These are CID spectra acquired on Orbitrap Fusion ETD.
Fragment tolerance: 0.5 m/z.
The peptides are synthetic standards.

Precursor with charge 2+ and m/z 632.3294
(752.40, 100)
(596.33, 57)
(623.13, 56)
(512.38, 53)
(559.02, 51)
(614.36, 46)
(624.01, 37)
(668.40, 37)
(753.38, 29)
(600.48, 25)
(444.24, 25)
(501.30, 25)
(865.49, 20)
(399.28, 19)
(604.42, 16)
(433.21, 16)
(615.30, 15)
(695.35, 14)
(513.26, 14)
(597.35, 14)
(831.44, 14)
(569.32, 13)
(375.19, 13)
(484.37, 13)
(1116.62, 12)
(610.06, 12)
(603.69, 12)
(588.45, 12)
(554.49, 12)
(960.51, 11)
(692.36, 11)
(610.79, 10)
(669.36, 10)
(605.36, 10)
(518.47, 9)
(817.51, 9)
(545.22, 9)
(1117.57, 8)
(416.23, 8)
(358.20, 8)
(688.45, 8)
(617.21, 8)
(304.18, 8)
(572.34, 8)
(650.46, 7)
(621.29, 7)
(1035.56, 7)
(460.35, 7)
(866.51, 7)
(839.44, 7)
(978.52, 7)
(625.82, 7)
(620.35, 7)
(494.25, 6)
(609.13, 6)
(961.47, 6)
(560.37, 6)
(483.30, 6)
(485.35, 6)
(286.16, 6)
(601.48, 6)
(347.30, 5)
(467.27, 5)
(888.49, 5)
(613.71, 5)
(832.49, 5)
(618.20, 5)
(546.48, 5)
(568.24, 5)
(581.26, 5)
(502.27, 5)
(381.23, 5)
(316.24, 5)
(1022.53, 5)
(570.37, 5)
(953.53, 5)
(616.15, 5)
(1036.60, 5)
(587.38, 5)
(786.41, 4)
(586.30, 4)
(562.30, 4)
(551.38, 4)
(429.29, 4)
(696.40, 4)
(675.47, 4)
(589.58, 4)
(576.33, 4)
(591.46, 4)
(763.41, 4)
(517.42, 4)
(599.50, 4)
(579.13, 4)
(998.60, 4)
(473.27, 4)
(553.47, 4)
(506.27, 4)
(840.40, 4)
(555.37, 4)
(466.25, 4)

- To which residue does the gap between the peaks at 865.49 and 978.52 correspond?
  It works out to 113.03, which fits leucine or isoleucine (L/I) (residue mass 113.08).

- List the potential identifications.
  GVELLGVYERE
Est. probability: 90%

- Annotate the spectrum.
  752.40 y6, 596.33 y4, 623.13 precursor-H2O^2, 512.38 b5, 559.02 b10^2, 668.40 b7, 753.38 y6 13C, 865.49 y7, 399.28 b4, 433.21 y3, 695.35 y5, 513.26 b5 13C, 597.35 y4 13C, 831.44 b8, 569.32 b6, 484.37 a5, 1116.62 b10, 554.49 y9^2, 960.51 b9, 669.36 b7 13C, 1117.57 b10 13C, 416.23 y3-NH3, 304.18 y2, 650.46 b7-H2O, 866.51 y7 13C, 978.52 y8, 494.25 b5-H2O, 832.49 b8 13C, 381.23 b4-H2O, 570.37 b6 13C, 551.38 b6-H2O, 696.40 y5 13C

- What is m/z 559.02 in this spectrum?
  The peak at m/z 559.02 is the ion b10^2, which here means the first 10 residues (GVELLGVYER), charge 2+.